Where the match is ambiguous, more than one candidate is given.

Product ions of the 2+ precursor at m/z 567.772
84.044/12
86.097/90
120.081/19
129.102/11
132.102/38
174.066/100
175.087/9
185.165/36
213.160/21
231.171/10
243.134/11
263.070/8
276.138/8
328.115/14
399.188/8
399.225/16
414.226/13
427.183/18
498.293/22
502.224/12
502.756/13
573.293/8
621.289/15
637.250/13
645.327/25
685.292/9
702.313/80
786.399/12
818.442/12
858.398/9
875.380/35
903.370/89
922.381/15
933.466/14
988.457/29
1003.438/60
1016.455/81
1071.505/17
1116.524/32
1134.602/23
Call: VLADVM(+15.99)DDQL
Assignment confidence: 99%
Modified residues: oxidation on M6 | Elemental formula: C47H79N11O19S | Theoretical neutral mass: 1133.5274 Da | Matched intensity: 37% | From protein: Protein virilizer homolog (VIRMA, Q69YN4) | Protein's organism: Homo sapiens | Measured neutral mass: 1133.529 Da
Annotation: y1 at 132.102; y5 at 637.250; y8 at 922.381; b2 at 213.160; b4 at 399.225; b5 at 498.293; b6 at 645.327; b8 at 875.380; b9 at 1003.438; y2-NH3 at 243.134; a2 at 185.165; Q-NH3 immonium at 84.044; L/I immonium at 86.097

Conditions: Sample: Homo sapiens. The sample: run type: fraction series; strain: SK-N-MC expressing HLA-A*02:01; material: cells; health: Ewing sarcoma; treatment: untreated; extract: HLA class I peptides (bb7.2 immunoprecipitation); fraction: 3. Note that the peptides were measured with no protease digestion. Which instrument? Orbitrap Fusion.